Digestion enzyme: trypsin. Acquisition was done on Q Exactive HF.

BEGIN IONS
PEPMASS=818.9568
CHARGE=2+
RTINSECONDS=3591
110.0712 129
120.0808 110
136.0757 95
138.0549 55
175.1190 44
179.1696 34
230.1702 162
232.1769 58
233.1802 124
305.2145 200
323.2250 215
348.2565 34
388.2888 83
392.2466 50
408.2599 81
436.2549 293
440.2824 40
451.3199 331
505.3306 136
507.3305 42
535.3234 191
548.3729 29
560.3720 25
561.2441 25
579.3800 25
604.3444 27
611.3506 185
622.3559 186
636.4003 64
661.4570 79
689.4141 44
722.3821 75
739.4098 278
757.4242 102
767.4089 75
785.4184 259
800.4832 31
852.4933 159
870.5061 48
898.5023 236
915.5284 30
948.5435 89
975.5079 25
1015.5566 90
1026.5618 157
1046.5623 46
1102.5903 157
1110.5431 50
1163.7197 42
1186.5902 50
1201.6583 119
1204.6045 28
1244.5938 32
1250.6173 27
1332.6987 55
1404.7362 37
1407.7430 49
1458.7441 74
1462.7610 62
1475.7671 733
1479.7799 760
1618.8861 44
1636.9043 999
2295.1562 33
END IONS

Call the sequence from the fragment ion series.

Precursor m/z 818.9568, charge 2+, neutral mass 1635.899 Da.

y fragments, read from the C-terminus, starting with one water and one proton (19.018):
y1 451.3199: +432.3021 = K(+304.21)
y2 611.3506: +160.0307 = C(+57.02)
y3 739.4098: +128.0592 = Q
y4 852.4933: +113.0835 = L/I
y5 1015.5566: +163.0633 = Y
y6 1102.5903: +87.0337 = S
y7 1201.6583: +99.0680 = V
Mass difference, last y ion to MH+: 435.25 = M with the terminal +304.21

Reading from the N-terminal end, the b series starts at a proton (1.007):
b1 436.2549: +435.2476 = M with the terminal +304.21
b2 535.3234: +99.0685 = V
b3 622.3559: +87.0325 = S
b4 785.4184: +163.0625 = Y
b5 898.5023: +113.0839 = L/I
b6 1026.5618: +128.0595 = Q
b7 1186.5902: +160.0284 = C(+57.02)
What is left from the last b ion to MH+ less water: 432.31 = K(+304.21)

Peptide matched to the spectrum: (tmtpro)-MVSYIQC(cam)K(tmtpro), computed mass 1635.897 Da. These steps cannot tell L from I.

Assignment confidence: secure
Annotation: 136.0757 = imm(Y) | 305.2145 = whole tag | 408.2599 = a1 | 436.2549 = b1 | 451.3199 = y1 | 507.3305 = a2 | 535.3234 = b2 | 604.3444 = b3-H2O | 611.3506 = y2 | 622.3559 = b3 | 722.3821 = y3-NH3 | 739.4098 = y3 | 757.4242 = a4 | 767.4089 = b4-H2O | 785.4184 = b4 | 852.4933 = y4 | 870.5061 = a5 | 898.5023 = b5 | 1015.5566 = y5 | 1026.5618 = b6 | 1102.5903 = y6 | 1186.5902 = b7 | 1201.6583 = y7 | 1636.9043 = precursor